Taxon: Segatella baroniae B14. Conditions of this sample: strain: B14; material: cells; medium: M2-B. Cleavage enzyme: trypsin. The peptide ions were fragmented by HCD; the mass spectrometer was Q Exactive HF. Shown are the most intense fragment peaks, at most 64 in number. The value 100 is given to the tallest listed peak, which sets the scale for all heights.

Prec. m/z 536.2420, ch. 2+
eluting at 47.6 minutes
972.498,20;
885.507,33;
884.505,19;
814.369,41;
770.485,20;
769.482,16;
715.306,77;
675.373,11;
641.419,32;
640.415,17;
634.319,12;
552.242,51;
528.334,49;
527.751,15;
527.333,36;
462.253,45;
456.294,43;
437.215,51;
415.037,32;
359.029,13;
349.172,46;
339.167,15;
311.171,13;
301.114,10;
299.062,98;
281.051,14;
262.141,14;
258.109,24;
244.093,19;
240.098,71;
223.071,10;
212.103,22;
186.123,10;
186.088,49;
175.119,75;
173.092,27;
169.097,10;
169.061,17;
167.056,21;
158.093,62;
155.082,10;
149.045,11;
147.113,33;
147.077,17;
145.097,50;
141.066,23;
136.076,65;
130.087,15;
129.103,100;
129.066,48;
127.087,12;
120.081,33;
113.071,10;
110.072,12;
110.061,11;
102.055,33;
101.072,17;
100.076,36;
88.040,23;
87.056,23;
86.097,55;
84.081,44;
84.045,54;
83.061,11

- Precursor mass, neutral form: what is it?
  1070.469 Da, calculated as (m/z − 1.00728) × 2.

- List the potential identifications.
  1) EQVYDFDR - 99%

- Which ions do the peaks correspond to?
  715.306 y5; 175.119 y1; 240.098 b2-H2O; 136.076 Y immonium; 158.093 y1-NH3; 84.045 E-H2O immonium; 552.242 y4; 437.215 y3; 814.369 y6; 102.055 a1; 120.081 F immonium; 258.109 b2; 88.040 D immonium; 101.072 Q immonium; 339.167 b3-H2O
Probable co-eluting peptide: ATGFKEPAENVISDK [z=3] - 147.113 y1; 173.092 b2; 262.141 y2; 349.172 y3; 634.319 b6; 675.373 y6; 972.498 y9